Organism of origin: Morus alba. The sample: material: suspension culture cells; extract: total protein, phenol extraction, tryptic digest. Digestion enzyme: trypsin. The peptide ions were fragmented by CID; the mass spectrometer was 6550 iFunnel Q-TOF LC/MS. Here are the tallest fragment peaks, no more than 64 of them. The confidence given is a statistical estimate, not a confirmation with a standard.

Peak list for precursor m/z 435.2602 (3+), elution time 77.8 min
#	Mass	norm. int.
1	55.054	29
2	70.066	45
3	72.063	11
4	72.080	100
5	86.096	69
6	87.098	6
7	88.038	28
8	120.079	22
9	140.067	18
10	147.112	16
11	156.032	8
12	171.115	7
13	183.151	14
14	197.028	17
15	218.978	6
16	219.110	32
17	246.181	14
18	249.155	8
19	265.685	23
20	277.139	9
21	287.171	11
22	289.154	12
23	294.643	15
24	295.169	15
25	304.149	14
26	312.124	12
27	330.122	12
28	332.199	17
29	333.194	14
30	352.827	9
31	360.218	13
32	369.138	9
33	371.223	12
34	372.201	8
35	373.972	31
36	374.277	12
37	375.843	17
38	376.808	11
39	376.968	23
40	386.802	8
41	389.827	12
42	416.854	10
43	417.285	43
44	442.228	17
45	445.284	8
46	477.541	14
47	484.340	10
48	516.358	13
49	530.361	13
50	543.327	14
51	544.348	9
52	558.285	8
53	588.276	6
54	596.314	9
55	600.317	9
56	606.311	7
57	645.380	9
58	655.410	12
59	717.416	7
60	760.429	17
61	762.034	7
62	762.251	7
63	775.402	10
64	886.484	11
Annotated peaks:
86.096 immonium L/I
87.098 immonium L/I iso1
147.112 y1
332.199 y3
372.201 y7-NH3++
445.284 y4
516.358 a5
544.348 b5
645.380 y6
760.429 y7
Putative peptide: KISSKDSLLANK
Confidence: 50%